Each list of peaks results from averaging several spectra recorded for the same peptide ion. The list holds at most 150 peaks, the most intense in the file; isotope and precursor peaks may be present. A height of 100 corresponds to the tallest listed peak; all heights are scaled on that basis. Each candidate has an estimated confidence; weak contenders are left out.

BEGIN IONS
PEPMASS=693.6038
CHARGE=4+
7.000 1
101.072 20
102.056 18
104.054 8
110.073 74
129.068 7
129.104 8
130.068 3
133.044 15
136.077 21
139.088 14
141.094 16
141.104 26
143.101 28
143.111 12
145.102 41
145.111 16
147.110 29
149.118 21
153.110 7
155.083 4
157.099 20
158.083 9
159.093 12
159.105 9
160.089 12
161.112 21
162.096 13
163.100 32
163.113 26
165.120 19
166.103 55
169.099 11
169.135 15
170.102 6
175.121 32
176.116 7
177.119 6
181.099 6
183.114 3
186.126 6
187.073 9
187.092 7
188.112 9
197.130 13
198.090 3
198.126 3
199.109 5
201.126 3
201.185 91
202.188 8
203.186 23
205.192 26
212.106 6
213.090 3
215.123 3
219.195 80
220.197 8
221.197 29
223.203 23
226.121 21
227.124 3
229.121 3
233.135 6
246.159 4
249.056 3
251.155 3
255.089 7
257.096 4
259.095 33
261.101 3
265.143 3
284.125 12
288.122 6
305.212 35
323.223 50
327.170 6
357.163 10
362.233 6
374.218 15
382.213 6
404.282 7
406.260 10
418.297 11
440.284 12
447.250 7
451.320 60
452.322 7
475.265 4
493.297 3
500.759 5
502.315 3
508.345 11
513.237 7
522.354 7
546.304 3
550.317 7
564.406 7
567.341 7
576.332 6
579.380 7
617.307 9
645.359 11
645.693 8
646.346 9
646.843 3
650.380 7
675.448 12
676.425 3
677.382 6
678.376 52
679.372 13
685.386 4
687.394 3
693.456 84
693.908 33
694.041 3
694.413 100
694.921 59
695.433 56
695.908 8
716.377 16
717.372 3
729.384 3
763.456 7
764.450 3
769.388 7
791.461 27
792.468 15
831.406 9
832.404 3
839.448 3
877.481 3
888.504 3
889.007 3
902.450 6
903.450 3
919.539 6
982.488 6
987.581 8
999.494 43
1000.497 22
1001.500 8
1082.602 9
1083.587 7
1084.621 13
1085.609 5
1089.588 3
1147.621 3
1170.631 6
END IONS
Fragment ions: 175.121 y1+ +R, 246.159 y2+ +A, 374.218 y3+ +Q, 617.307 y5+ +QD, 716.377 y6+ +V, 831.406 y7+ +D, 902.450 y8+ +A, 999.494 y9+ +P, 406.260 b1+ +[iTRAQ8plex]-T, 493.297 b2+ +S, 550.317 b3+ +G, 678.376 b4+ +Q, 791.461 b5+ +I, 888.504 b6+ +P, 987.581 b7+ +V, 1147.621 b8+ +C[Carbamidomethyl], 650.380 a4+, 101.072 imm Q, 102.056 imm E, 133.044 imm C(cam), 305.212 tag ion, 679.372 b4+ 13C, 717.372 y6+ 13C, 792.468 b5+ 13C, 832.404 y7+ 13C, 903.450 y8+ 13C, 1000.497 y9+ 13C, 1001.500 y9+ 13C2
Call: [iTRAQ8plex]-TSGQIPVC[Carbamidomethyl]PQTGEIPADVQDQAR (90%)
PTMs: an iTRAQ 8-plex tag on the N-terminus and carbamidomethylation on C8 | Chemical formula: C109[13C]7H191N34[15N]O41S | Theoretical neutral mass: 2770.3863 Da | Intensity explained: 18% | From protein: Putative reactive intermediate deaminase TdcF (tdcF, P0AGL2) | Taxon: Escherichia coli | Order taken from the database: P9-I14, Q19-D20

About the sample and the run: The origin of the sample is Escherichia coli. Fragmentation was carried out by HCD.